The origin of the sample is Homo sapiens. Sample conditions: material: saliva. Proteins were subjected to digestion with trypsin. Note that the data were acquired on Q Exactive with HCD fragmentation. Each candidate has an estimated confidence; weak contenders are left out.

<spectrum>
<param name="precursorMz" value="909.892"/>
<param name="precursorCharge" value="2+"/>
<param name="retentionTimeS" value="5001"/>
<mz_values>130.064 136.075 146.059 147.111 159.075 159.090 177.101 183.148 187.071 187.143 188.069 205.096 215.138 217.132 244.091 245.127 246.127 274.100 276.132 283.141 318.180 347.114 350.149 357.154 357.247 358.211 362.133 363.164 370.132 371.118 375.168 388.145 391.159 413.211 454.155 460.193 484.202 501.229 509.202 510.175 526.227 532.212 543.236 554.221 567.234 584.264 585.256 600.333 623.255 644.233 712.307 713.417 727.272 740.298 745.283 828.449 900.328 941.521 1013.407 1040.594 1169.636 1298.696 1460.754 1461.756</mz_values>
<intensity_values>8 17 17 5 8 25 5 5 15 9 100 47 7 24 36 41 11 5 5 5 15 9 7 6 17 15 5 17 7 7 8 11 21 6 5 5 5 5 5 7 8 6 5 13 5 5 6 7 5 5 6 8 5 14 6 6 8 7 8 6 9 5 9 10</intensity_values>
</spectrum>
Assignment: DAGFYWC[+57.0215]LTNGDTLW
Certainty: near certain, 99%
Calculated monoisotopic mass: 1817.7719 Da
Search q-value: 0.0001
From protein: Polymeric immunoglobulin receptor (PIGR, P01833)
Location: 435-449
Protein's organism: Homo sapiens
Peak assignments: 205.096 = y1, 244.091 = b3, 159.090 = imm W, 391.159 = b4, 363.164 = a4, 136.075 = imm Y, 187.071 = b2, 318.180 = y2, 740.298 = b6, 554.221 = b5, 388.145 = int(TNGD), 375.168 = int(C[+57.0215]LT), 159.075 = a2, 526.227 = a5, 900.328 = b7, 1013.407 = b8, 510.175 = int(YWC[+57.0215]), 357.154 = int(C[+57.0215]LT-H2O), 712.307 = a6, 276.132 = int(AGF), 274.100 = int(GDT)